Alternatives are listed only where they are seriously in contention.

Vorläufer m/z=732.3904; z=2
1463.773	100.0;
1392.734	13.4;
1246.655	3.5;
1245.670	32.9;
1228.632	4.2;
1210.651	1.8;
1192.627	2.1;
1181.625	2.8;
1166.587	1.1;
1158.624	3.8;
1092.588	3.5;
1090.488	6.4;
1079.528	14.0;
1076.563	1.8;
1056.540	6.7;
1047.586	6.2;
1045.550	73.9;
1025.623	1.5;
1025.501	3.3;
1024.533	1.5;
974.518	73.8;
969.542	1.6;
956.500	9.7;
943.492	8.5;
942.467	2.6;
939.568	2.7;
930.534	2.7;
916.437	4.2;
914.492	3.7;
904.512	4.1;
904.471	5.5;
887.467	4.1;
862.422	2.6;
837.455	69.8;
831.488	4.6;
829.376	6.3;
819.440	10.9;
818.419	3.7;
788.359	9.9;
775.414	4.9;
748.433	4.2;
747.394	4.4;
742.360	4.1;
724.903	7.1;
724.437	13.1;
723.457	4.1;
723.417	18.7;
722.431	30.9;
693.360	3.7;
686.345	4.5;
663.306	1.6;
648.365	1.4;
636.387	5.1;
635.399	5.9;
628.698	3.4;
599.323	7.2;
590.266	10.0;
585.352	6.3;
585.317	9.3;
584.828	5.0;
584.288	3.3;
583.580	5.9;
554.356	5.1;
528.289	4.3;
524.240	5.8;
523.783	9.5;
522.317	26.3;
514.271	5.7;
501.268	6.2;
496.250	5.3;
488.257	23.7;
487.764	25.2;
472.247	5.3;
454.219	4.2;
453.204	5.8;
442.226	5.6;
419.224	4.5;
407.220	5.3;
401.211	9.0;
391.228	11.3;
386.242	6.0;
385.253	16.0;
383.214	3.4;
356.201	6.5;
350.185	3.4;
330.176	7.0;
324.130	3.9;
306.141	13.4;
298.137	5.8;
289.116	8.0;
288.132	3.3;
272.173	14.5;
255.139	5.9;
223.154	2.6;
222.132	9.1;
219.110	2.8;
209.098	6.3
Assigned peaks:
272.173 y2 +PR
385.253 y3 +I
522.317 y4 +H
635.399 y5 +L
722.431 y6 +S
837.455 y7 +D
974.518 y8 +H
487.764 y8++
1045.550 y9 +A
1158.624 y10 +I
1245.670 y11 +S
1392.734 y12 +F
219.110 b2 +AF
306.141 b3 +S
419.224 b4 +I
742.360 b7 +AHD
829.376 b8 +S
942.467 b9 +L
1079.528 b10 +H
1192.627 b11 +I
819.440 y7-H2O
956.500 y8-H2O
514.271 y9-H2O++
1228.632 y11-NH3
288.132 b3-H2O
401.211 b4-H2O
472.247 b5-H2O
1463.773 prec
324.130 int AHD
Possible peptides:
* AFSIAHDSLHIPR (99%)
Formula: C66H102N20O18 | Monoisotopic mass: 1462.7681 Da | Explained intensity: 61% | Bonds covered: 11 of 12 | Protein: Calmin (Clmn, Q8C5W0) | Location: 250-262 | Observed mass: 1462.766 Da

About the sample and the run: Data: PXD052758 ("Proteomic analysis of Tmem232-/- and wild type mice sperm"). The specimen is from Mus musculus. Digestion: trypsin. The experiment used timsTOF Pro as its mass spectrometer. Charge deconvolution was applied to those fragments whose charge was readable.